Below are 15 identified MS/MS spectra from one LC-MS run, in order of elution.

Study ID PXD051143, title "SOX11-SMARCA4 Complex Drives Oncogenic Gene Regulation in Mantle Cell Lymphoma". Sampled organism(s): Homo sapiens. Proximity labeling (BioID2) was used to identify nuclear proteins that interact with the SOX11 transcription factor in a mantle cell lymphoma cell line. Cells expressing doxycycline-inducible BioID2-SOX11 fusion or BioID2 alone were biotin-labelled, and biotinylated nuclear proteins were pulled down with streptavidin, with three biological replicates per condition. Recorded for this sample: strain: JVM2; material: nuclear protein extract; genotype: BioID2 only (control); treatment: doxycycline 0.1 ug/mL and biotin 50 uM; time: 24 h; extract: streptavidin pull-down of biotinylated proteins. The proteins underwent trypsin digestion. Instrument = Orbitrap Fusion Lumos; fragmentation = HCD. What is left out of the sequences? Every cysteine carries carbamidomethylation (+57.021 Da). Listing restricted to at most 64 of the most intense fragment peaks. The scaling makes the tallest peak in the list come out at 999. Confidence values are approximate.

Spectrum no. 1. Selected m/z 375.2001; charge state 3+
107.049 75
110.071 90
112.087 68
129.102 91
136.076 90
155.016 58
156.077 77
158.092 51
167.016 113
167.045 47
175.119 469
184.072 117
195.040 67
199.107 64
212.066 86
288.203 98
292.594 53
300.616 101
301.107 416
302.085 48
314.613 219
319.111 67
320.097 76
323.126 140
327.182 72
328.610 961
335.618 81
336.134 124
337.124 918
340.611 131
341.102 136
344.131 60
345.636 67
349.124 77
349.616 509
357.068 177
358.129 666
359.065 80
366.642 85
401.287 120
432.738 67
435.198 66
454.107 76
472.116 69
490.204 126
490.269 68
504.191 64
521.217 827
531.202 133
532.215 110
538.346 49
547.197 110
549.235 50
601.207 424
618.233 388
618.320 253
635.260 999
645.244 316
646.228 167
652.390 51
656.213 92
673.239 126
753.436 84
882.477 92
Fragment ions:
175.119	y(1)+
288.203	y(2)+
401.287	y(3)+
538.346	y(4)+
652.390	y(5)+
753.436	y(6)+
882.477	y(7)+
490.269	y(8)++
327.182	y(8)+++
158.092	y(1)-NH3+
432.738	y(7)-H2O++
110.071	H immonium
112.087	R-NH3 immonium
Candidate peptides:
1) GSPETNHLIR, probable
Calculated monoisotopic mass: 1122.5782 Da; Bonds covered: 8 of 9; Source protein: Cell division cycle-associated protein 2 (CDCA2, Q69YH5); Protein's organism: Homo sapiens; Order not fixed by the main ion series: G1-S2

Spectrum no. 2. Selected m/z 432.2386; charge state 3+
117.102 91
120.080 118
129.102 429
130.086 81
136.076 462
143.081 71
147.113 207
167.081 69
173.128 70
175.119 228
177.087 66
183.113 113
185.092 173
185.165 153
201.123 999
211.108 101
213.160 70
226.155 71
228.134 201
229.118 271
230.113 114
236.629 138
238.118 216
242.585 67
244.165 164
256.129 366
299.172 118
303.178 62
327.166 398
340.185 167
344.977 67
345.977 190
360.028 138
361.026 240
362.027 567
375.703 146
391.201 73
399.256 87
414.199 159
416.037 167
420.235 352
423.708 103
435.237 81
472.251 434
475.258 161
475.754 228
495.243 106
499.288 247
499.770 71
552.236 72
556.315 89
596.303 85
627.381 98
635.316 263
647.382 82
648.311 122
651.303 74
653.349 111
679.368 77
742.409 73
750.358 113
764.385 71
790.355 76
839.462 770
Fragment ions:
147.113	y(1)+
244.165	y(2)+
499.288	y(5)+
627.381	y(6)+
742.409	y(7)+
839.462	y(8)+
420.235	y(8)++
229.118	b(2)+
129.102	y(1)-H2O+
130.086	y(1)-NH3+
226.155	y(2)-H2O+
475.258	y(9)-H2O++
475.754	y(9)-NH3++
211.108	b(2)-H2O+
651.303	b(6)-NH3+
201.123	a(2)+
238.118	int PAS-H2O
256.129	int PAS
596.303	int PDKPAS
Candidate peptides:
1) DLVQPDKPASPK, confident
Calculated monoisotopic mass: 1293.6929 Da; Bonds covered: 7 of 11; Source protein: Zinc finger CCCH domain-containing protein 14 (ZC3H14, Q6PJT7); Protein's organism: Homo sapiens; Order not fixed by the main ion series: D1-L2, V3-Q4, P8-S10

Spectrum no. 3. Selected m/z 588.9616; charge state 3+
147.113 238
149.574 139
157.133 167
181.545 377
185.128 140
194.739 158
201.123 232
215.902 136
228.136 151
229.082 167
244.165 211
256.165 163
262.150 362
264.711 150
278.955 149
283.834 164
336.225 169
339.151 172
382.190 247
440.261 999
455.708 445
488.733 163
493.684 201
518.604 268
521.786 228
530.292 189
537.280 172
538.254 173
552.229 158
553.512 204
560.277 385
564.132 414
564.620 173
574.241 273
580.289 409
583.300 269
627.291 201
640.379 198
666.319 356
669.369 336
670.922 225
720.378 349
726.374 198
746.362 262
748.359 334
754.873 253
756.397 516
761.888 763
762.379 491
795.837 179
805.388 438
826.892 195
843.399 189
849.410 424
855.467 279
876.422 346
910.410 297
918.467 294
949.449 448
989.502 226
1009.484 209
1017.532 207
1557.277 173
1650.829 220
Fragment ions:
440.261	y(4)+
669.369	y(6)+
756.397	y(7)+
855.467	y(8)+
185.128	b(2)+
537.280	b(5)+
666.319	b(6)+
382.190	b(7)++
910.410	b(8)+
455.708	b(8)++
1009.484	b(9)+
157.133	a(2)+
244.165	a(3)+
Candidate peptides:
1) ALSHQEPM(+15.99)VSTQPAPR, confident
Calculated monoisotopic mass: 1763.8625 Da; Bonds covered: 8 of 15; Source protein: RAS protein activator like-3 (RASAL3, Q86YV0); Protein's organism: Homo sapiens; Order not fixed by the main ion series: A1-L2, S3-Q5, T11-Q12, P13-R16

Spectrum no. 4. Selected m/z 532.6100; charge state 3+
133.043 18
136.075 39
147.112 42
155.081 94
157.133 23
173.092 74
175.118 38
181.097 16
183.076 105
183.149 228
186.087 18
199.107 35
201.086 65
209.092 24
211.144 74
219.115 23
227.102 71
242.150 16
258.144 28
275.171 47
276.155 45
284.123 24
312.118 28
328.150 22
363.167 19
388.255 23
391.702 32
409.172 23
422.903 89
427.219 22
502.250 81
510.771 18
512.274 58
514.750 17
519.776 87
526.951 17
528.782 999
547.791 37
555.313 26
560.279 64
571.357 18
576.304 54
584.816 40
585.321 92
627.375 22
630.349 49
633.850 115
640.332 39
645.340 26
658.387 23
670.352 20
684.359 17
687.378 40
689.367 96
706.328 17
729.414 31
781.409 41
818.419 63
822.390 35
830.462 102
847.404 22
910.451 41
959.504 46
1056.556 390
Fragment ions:
147.112	y(1)+
276.155	y(2)+
502.250	y(4)+
630.349	y(5)+
729.414	y(6)+
830.462	y(7)+
959.504	y(8)+
1056.556	y(9)+
528.782	y(9)++
585.321	y(10)++
633.850	y(11)++
422.903	y(11)+++
201.086	b(2)+
547.791	b(10)++
258.144	y(2)-H2O+
519.776	y(9)-H2O++
689.367	y(12)-H2O++
183.076	b(2)-H2O+
312.118	b(3)-H2O+
409.172	b(4)-H2O+
173.092	a(2)+
183.149	int PI-CO
199.107	int EP-CO
209.092	int EP-H2O
211.144	int PI
227.102	int EP
328.150	int PET
427.219	int PETV
555.313	int PETVK
Candidate peptides:
1) EAEPIPETVKPEEK, confident
Calculated monoisotopic mass: 1594.8090 Da; Bonds covered: 11 of 13; Source protein: Mediator of RNA polymerase II transcription subunit 6 (MED6, O75586); Protein's organism: Homo sapiens; Order not fixed by the main ion series: E1-A2, P11-E12

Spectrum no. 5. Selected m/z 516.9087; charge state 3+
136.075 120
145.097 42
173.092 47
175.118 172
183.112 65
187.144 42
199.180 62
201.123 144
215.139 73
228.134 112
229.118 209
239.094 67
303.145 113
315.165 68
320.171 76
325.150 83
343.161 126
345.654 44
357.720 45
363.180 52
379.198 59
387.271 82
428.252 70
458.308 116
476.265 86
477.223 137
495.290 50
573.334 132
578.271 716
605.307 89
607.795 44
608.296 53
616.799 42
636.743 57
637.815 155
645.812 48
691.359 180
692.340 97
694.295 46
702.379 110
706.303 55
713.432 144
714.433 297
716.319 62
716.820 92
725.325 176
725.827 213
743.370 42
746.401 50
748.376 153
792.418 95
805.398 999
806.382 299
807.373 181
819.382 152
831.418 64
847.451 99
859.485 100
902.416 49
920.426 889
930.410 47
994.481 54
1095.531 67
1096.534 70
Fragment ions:
175.118	y(1)+
387.271	y(3)+
458.308	y(4)+
573.334	y(5)+
702.379	y(6)+
831.418	y(7)+
994.481	y(8)+
1095.531	y(9)+
616.799	y(10)++
725.325	y(12)++
607.795	y(10)-H2O++
716.319	y(12)-H2O++
136.075	Y immonium
608.296	y(10)-H2O++ M+1
716.820	y(12)-H2O++ M+1
725.827	y(12)++ M+1
1096.534	y(9)+ M+1
Candidate peptides:
1) VCGHTYEEDAIVR, confident
Calculated monoisotopic mass: 1547.7038 Da; Bonds covered: 10 of 12; Source protein: E3 SUMO-protein ligase NSE2 (NSMCE2, Q96MF7); Protein's organism: Homo sapiens; Order not fixed by the main ion series: C2-G3, I11-V12

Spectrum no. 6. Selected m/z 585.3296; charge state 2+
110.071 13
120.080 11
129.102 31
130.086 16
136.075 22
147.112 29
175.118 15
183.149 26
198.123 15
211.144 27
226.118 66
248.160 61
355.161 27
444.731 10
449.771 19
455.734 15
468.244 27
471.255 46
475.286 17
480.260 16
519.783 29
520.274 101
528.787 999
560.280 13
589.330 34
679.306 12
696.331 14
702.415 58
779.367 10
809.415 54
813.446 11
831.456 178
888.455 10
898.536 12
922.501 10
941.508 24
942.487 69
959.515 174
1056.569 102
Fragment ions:
147.112	y(1)+
248.160	y(2)+
475.286	y(4)+
589.330	y(5)+
702.415	y(6)+
831.456	y(7)+
959.515	y(8)+
480.260	y(8)++
1056.569	y(9)+
528.787	y(9)++
211.144	b(2)+
468.244	b(4)+
809.415	b(7)+
922.501	b(8)+
129.102	y(1)-H2O+
130.086	y(1)-NH3+
813.446	y(7)-H2O+
941.508	y(8)-H2O+
942.487	y(8)-NH3+
471.255	y(8)-H2O++
519.783	y(9)-H2O++
520.274	y(9)-NH3++
183.149	a(2)+
198.123	int PQ-CO
226.118	int PQ
355.161	int PQE
696.331	int PQELNN
Candidate peptides:
1) IPQELNNITK, confident
Calculated monoisotopic mass: 1168.6452 Da; Bonds covered: 9 of 9; Source protein: RNA-binding protein 27 (RBM27, Q9P2N5); Protein's organism: Homo sapiens; Order not fixed by the main ion series: none

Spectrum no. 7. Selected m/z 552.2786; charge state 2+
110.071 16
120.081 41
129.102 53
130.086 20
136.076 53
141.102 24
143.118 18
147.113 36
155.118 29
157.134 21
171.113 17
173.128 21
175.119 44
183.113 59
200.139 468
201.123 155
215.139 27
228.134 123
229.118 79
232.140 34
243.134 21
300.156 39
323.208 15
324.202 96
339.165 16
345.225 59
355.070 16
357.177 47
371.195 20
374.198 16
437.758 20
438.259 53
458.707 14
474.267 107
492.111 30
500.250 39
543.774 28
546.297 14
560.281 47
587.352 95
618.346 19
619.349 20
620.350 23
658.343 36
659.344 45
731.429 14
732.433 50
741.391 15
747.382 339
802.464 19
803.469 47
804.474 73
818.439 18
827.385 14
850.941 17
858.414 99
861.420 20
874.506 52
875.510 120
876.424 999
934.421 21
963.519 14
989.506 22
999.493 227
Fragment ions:
175.119	y(1)+
232.140	y(2)+
345.225	y(3)+
474.267	y(4)+
587.352	y(5)+
747.382	y(6)+
374.198	y(6)++
876.424	y(7)+
989.506	y(8)+
228.134	b(2)+
357.177	b(3)+
858.414	y(7)-H2O+
339.165	b(3)-H2O+
200.139	a(2)+
143.118	int LG-CO
171.113	int LG
215.139	int IE-CO
243.134	int IE
Candidate peptides:
1) NIECIELGR, confident
Calculated monoisotopic mass: 1102.5441 Da; Bonds covered: 8 of 8; Source protein: Histone acetyltransferase KAT5 (KAT5, Q92993); Protein's organism: Homo sapiens; Order not fixed by the main ion series: none
Likely interfering peptide: DLAALEDKVK (2+), giving y(1)+ 147.113, b(2)+ 229.118, b(3)+ 300.156, b(4)+ 371.195, y(5)+ 618.346, y(6)+ 731.429, y(7)+ 802.464

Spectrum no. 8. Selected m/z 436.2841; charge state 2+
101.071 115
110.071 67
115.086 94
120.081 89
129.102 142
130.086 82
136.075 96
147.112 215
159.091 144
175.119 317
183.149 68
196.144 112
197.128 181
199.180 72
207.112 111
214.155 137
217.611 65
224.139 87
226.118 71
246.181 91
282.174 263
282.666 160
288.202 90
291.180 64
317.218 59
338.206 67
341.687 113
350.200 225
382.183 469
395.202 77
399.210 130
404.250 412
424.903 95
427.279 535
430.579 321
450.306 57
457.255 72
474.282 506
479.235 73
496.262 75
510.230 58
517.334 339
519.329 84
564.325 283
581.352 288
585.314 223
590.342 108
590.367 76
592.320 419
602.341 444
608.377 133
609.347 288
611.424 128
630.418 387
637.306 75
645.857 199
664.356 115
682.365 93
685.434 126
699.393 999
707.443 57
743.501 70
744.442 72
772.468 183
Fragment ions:
147.112	y(1)+
246.181	y(2)+
317.218	y(3)+
404.250	y(4)+
517.334	y(5)+
630.418	y(6)+
743.501	y(7)+
129.102	y(1)-H2O+
130.086	y(1)-NH3+
224.139	b(2)-H2O+
338.206	b(3)-NH3+
450.306	b(4)-H2O+
608.377	b(6)-H2O+
707.443	b(7)-H2O+
101.071	a(1)+
214.155	a(2)+
427.279	prec-H2O++
Candidate peptides:
1) QLLISAVK, confident
Calculated monoisotopic mass: 870.5539 Da; Bonds covered: 7 of 7; Source protein: Ribonuclease P protein subunit p14 (RPP14, O95059); Protein's organism: Homo sapiens; Order not fixed by the main ion series: none

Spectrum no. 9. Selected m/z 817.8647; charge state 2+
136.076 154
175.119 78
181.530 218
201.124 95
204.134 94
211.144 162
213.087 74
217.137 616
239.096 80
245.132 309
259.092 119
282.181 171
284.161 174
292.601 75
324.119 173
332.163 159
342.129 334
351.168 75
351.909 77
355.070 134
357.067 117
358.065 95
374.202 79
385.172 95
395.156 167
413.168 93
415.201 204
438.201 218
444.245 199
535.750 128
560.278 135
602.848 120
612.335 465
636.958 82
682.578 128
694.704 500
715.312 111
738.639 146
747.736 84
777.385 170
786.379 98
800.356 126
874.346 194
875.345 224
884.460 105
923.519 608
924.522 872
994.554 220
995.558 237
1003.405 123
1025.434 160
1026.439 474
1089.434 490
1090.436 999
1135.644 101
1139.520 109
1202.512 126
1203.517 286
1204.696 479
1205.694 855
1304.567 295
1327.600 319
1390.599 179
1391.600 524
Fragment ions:
204.134	y(2)+
351.168	y(3)+
438.201	y(4)+
874.346	y(7)+
1089.434	y(9)+
1202.512	y(10)+
1390.599	y(12)+
245.132	b(2)+
332.163	b(3)+
374.202	y(4)-CH4SO+
1025.434	y(9)-CH4SO+
415.201	b(4)-H2O+
217.137	a(2)+
Candidate peptides:
1) MLSTLSQCEFSM(+15.99)GK, confident
Calculated monoisotopic mass: 1633.7150 Da; Bonds covered: 8 of 13; Source protein: THO complex subunit 7 (THOC7, Q6I9Y2); Protein's organism: Homo sapiens; Order not fixed by the main ion series: M1-L2, S6-Q7, C8-F10, G13-K14

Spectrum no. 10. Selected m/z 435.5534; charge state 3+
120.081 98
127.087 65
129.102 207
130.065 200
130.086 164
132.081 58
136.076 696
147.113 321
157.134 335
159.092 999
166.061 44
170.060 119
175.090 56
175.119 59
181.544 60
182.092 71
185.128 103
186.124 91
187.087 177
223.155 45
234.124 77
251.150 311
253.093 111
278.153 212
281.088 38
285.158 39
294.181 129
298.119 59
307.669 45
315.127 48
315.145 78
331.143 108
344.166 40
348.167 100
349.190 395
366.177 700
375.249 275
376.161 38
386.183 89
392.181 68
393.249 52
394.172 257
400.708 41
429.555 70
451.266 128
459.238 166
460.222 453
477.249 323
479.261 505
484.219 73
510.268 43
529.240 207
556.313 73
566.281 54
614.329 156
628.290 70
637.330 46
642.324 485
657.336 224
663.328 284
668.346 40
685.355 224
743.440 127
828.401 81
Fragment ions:
147.113	y(1)+
278.153	y(2)+
349.190	y(3)+
477.249	y(4)+
663.328	y(5)+
251.150	b(2)+
366.177	b(3)+
479.261	b(4)+
642.324	b(5)+
828.401	b(6)+
129.102	y(1)-H2O+
130.086	y(1)-NH3+
459.238	y(4)-H2O+
460.222	y(4)-NH3+
348.167	b(3)-H2O+
223.155	a(2)+
451.266	a(4)+
614.329	a(5)+
429.555	prec-H2O+++
253.093	int HD
315.145	int WQ
331.143	int QAM
386.183	int WQA
392.181	int DLY
529.240	int HDLY
136.076	Y immonium
159.092	W immonium
Candidate peptides:
1) LHDLYWQAMK, confident
Calculated monoisotopic mass: 1303.6383 Da; Bonds covered: 8 of 9; Source protein: Myb-binding protein 1A (MYBBP1A, Q9BQG0); Protein's organism: Homo sapiens; Order not fixed by the main ion series: L1-H2

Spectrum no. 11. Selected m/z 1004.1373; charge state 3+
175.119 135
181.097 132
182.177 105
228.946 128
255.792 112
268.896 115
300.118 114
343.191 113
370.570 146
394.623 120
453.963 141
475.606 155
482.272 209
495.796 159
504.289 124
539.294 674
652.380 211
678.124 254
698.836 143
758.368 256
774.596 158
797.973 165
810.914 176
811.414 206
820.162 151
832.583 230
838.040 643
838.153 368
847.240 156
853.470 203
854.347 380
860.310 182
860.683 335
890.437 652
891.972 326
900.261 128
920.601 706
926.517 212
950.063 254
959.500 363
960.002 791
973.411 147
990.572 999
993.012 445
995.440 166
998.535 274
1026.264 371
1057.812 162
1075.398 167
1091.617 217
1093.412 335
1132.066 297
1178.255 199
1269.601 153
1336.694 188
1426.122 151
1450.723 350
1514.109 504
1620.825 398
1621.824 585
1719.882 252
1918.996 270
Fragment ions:
482.272	y(4)+
539.294	y(5)+
652.380	y(6)+
990.572	y(9)+
495.796	y(9)++
1091.617	y(10)+
1450.723	y(13)+
1620.825	y(15)+
810.914	y(15)++
1719.882	y(16)+
959.500	y(18)++
1093.412	b(10)+
860.310	b(8)-H2O+
1075.398	b(10)-H2O+
811.414	y(15)++ M+1
960.002	y(18)++ M+1
1621.824	y(15)+ M+1
Candidate peptides:
1) EAGTDM(+15.99)QESQPTVGLDDETPQLLGPTHK, probable
Calculated monoisotopic mass: 3009.3873 Da; Bonds covered: 9 of 27; Source protein: Transcription termination factor 1 (TTF1, Q15361); Protein's organism: Homo sapiens; Order not fixed by the main ion series: E1-Q10, P11-T12, G14-L15, D16-E18, P20-L22, P25-K28

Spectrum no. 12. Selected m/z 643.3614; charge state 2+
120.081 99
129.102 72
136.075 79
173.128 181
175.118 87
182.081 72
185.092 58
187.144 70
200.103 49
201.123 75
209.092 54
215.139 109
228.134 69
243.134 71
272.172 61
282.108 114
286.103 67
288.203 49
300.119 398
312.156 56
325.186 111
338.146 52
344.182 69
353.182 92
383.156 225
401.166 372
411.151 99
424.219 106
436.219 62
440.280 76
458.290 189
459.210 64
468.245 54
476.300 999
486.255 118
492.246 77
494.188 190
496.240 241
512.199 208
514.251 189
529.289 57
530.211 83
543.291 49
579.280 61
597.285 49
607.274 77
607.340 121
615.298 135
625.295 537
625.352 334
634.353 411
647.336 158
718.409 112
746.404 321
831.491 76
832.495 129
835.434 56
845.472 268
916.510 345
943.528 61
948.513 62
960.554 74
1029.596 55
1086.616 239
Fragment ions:
175.118	y(1)+
647.336	y(5)+
746.404	y(6)+
845.472	y(7)+
916.510	y(8)+
1029.596	y(9)+
1086.616	y(10)+
200.103	b(2)+
353.182	b(4)-NH3+
424.219	b(5)-NH3+
634.353	prec-H2O++
344.182	int LET
Candidate peptides:
1) QAGLAVVLETER, confident
Calculated monoisotopic mass: 1284.7038 Da; Bonds covered: 7 of 11; Source protein: Zinc finger protein 318 (ZNF318, Q5VUA4); Protein's organism: Homo sapiens; Order not fixed by the main ion series: Q1-A2, L8-E11

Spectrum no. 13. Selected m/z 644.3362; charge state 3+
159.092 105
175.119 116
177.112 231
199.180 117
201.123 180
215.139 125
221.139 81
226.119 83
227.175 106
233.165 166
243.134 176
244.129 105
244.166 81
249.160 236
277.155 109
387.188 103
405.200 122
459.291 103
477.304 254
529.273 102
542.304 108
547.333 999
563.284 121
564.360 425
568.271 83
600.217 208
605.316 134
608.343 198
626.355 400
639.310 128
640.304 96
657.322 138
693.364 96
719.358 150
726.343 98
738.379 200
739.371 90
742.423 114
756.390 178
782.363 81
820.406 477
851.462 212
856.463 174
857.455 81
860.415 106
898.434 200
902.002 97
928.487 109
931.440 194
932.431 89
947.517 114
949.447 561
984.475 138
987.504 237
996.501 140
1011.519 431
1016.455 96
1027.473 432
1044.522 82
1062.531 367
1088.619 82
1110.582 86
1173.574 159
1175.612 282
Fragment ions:
405.200	y(3)+
605.316	y(5)+
719.358	y(6)+
820.406	y(7)+
949.447	y(8)+
1062.531	y(9)+
1175.612	y(10)+
244.129	b(3)+
657.322	b(7)+
756.390	b(8)+
387.188	y(3)-H2O+
931.440	y(8)-H2O+
932.431	y(8)-NH3+
1044.522	y(9)-H2O+
226.119	b(3)-H2O+
568.271	b(6)-H2O+
639.310	b(7)-H2O+
738.379	b(8)-H2O+
851.462	b(9)-H2O+
Candidate peptides:
1) AATVENAVLLETNTVEEK, confident
Calculated monoisotopic mass: 1929.9895 Da; Bonds covered: 9 of 17; Source protein: Telomere-associated protein RIF1 (RIF1, Q5UIP0); Protein's organism: Homo sapiens; Order not fixed by the main ion series: A1-T3, V4-A7, T14-V15, E16-K18

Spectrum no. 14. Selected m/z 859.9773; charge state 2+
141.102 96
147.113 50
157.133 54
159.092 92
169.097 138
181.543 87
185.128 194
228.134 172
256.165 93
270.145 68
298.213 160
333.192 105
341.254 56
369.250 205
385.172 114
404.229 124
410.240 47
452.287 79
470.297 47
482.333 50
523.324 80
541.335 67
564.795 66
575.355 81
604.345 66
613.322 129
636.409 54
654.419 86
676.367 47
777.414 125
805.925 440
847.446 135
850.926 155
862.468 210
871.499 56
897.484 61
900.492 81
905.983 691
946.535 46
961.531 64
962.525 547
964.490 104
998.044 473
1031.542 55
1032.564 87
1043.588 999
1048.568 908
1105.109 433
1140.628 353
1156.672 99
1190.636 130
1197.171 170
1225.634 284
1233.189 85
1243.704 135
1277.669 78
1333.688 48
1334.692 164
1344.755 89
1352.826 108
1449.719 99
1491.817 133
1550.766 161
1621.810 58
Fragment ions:
147.113	y(1)+
575.355	y(5)+
946.535	y(9)+
1043.588	y(10)+
1156.672	y(11)+
1243.704	y(12)+
1344.755	y(13)+
1491.817	y(14)+
228.134	b(2)+
676.367	b(6)+
871.499	y(8)-H2O+
Candidate peptides:
1) VQFTSLPGSLNPAFLK, confident
Calculated monoisotopic mass: 1717.9403 Da; Bonds covered: 8 of 15; Source protein: Ubinuclein-1 (UBN1, Q9NPG3); Protein's organism: Homo sapiens; Order not fixed by the main ion series: V1-Q2, G8-N11, P12-L15
Likely interfering peptide: IALALTAISLGTARPPPSMSAAGLAAR (3+), giving b(2)+ 185.128, b(3)+ 298.213, b(4)+ 369.250, b(5)+ 482.333, b(7)+ 654.419, y(9)+ 847.446, y(13)+ 1225.634, b(14)+ 1352.826

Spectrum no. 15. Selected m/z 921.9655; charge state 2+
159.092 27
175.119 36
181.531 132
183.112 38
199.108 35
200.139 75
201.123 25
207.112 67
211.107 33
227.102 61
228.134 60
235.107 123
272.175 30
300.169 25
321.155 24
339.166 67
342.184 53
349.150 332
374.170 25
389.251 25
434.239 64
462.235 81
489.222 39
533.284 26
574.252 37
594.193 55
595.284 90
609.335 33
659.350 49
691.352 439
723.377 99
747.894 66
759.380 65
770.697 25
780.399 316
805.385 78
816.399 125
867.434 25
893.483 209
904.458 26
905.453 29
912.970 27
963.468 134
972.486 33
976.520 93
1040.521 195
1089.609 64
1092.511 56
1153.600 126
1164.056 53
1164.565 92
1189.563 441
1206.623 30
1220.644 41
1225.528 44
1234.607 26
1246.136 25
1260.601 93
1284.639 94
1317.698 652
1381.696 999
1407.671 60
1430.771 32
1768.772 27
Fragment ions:
175.119	y(1)+
389.251	y(3)+
609.335	y(5)+
723.377	y(7)+
780.399	y(8)+
893.483	y(9)+
1040.521	y(10)+
1153.600	y(11)+
1284.639	y(12)+
1381.696	y(13)+
691.352	y(13)++
747.894	y(14)++
235.107	b(2)+
349.150	b(3)+
462.235	b(4)+
976.520	y(10)-CH4SO+
1089.609	y(11)-CH4SO+
1220.644	y(12)-CH4SO+
1317.698	y(13)-CH4SO+
659.350	y(13)-CH4SO++
207.112	a(2)+
321.155	a(3)+
434.239	a(4)+
200.139	int NL-CO
228.134	int NL
342.184	int LPM
489.222	int PMLM(+15.99)
Candidate peptides:
1) SFNLPMLM(+15.99)LGGGGYTIR, confident
Calculated monoisotopic mass: 1841.9168 Da; Bonds covered: 12 of 16; Source protein: Histone deacetylase 1 (HDAC1, Q13547); Protein's organism: Homo sapiens; Order not fixed by the main ion series: S1-F2, G13-Y14, T15-I16